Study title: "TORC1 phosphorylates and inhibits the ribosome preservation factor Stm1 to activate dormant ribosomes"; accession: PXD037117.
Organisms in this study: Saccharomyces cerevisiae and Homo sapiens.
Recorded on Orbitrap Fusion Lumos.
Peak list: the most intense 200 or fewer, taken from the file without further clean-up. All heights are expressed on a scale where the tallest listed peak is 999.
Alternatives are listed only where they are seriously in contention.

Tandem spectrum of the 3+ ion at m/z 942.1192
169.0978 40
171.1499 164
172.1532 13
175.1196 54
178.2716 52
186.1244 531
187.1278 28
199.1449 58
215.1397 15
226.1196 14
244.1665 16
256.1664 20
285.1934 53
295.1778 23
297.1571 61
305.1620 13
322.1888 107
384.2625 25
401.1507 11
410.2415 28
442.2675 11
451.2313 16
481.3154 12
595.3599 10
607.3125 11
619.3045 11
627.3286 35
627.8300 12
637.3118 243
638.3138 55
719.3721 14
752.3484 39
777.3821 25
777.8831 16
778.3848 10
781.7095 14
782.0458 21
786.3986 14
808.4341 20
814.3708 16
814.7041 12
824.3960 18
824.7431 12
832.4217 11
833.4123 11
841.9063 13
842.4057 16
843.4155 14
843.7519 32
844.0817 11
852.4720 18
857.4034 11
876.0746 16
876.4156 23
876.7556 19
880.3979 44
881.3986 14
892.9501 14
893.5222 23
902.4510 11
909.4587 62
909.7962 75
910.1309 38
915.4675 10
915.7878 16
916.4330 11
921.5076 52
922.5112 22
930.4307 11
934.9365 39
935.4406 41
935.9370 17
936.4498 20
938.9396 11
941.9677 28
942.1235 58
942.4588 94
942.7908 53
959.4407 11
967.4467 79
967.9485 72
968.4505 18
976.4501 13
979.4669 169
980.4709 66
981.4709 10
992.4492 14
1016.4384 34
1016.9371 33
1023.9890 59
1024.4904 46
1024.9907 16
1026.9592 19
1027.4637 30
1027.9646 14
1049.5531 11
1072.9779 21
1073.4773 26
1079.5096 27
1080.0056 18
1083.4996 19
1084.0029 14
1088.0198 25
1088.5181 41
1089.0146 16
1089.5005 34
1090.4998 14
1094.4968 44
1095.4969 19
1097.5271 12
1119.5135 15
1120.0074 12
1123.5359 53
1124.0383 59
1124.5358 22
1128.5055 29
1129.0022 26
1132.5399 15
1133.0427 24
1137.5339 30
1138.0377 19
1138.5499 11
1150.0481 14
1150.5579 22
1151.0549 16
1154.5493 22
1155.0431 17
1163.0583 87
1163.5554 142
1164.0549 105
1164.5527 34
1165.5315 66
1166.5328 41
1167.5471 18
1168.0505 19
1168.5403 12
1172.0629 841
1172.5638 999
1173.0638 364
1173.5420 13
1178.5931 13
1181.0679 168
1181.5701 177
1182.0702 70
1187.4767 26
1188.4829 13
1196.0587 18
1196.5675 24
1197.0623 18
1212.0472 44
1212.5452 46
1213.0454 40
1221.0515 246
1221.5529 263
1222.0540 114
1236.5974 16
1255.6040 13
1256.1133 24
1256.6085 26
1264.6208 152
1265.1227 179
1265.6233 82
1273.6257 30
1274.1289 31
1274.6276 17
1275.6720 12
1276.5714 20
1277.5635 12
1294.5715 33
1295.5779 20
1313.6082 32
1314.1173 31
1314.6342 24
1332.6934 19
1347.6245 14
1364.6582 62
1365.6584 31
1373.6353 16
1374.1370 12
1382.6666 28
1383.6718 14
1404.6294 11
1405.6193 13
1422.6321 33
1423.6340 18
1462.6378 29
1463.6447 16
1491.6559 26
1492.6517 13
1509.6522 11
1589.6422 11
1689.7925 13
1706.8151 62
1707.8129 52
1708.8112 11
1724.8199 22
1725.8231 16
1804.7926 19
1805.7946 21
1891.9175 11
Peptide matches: {"VVGKPAQLGTQRS(+79.97)QEADVQDWEFR": "strong, 90%", "VVGKPAQLGT(+79.97)QRSQEADVQDWEFR": "very weak, 5%"}
The doubt is over which residue is modified.
Modified residues: phosphorylation on S13; Monoisotopic mass: 2823.3341 Da; Bond coverage: 17 of 23; Observed mass: 2823.336 Da; Order not fixed by the main ion series: A6-Q7, G9-R12, Q19-D20
Explained peaks (first sequence): 169.0978 = int. PA, 171.1499 = a2, 172.1532 = a2 13C, 175.1196 = y1, 186.1244 = int. GK, 187.1278 = int. GK 13C, 199.1449 = b2, 226.1196 = y3^2, 256.1664 = b3, 285.1934 = int. VGK, 297.1571 = int. PAQ, 305.1620 = y2-17, 322.1888 = y2, 384.2625 = b4, 410.2415 = int. PAQL, 451.2313 = y3, 481.3154 = b5, 619.3045 = y4-18, 637.3118 = y4, 638.3138 = y4 13C, 876.0746 = y22^3, 876.4156 = y22^3 13C, 876.7556 = y22^3 13C2, 880.3979 = y6, 881.3986 = y6 13C, 909.4587 = precursor-98^3, 909.7962 = precursor-98^3 13C, 910.1309 = precursor-98^3 13C2, 938.9396 = y15-98^2, 942.1235 = precursor^3, 942.4588 = precursor^3 13C, 942.7908 = precursor^3 13C2, 967.4467 = y16-98^2, 967.9485 = y16-98^2 13C, 968.4505 = y16-98^2 13C2, 979.4669 = y7, 980.4709 = y7 13C, 981.4709 = y7 13C2, 1016.4384 = y16^2, 1016.9371 = y16^2 13C, 1023.9890 = y17-98^2, 1024.4904 = y17-98^2 13C, 1024.9907 = y17-98^2 13C2, 1072.9779 = y17^2, 1073.4773 = y17^2 13C, 1088.0198 = y18-98^2, 1088.5181 = y18-98^2 13C, 1089.0146 = y18-98^2 13C2, 1089.5005 = y18-98^2 13C3, 1094.4968 = y8, 1095.4969 = y8 13C, 1123.5359 = y19-98^2, 1124.0383 = y19-98^2 13C, 1124.5358 = y19-98^2 13C2, 1165.5315 = y9, 1166.5328 = y9 13C, 1167.5471 = y9 13C2, 1168.5403 = y9 13C3, 1172.0629 = y20-98^2, 1172.5638 = y20-98^2 13C, 1173.0638 = y20-98^2 13C2, 1212.0472 = y20-18^2, 1212.5452 = y20-18^2 13C, 1213.0454 = y20-18^2 13C2, 1221.0515 = y20^2, 1221.5529 = y20^2 13C, 1222.0540 = y20^2 13C2, 1264.6208 = y22-98^2, 1265.1227 = y22-98^2 13C, 1265.6233 = y22-98^2 13C2, 1276.5714 = y10-18, 1277.5635 = y10-18 13C, 1294.5715 = y10, 1295.5779 = y10 13C, 1313.6082 = y22^2, 1314.1173 = y22^2 13C, 1314.6342 = y22^2 13C2, 1404.6294 = y11-18, 1405.6193 = y11-17, 1422.6321 = y11, 1423.6340 = y11 13C, 1491.6559 = y12-98, 1492.6517 = y12-98 13C, 1589.6422 = y12